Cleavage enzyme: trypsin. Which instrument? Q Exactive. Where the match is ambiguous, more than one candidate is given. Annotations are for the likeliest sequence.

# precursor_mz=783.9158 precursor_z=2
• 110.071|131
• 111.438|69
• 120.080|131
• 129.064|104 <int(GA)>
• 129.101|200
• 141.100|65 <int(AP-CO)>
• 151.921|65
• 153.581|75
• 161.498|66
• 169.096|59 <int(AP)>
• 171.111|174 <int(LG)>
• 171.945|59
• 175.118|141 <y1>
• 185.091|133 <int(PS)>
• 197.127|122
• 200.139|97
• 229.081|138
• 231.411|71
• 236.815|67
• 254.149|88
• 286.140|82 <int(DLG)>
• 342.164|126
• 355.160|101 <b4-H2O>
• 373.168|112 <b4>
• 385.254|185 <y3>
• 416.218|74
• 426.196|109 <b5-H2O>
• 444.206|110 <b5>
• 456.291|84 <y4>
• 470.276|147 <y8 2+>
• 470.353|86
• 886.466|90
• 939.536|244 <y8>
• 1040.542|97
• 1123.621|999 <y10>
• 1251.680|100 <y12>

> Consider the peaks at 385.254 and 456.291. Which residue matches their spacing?
With a residue mass of 71.037, alanine (A) matches the gap of 71.037.

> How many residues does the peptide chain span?
15 amino acid residues.

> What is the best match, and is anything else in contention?
#1 SDLGAPSPSWLAPLR (0.99)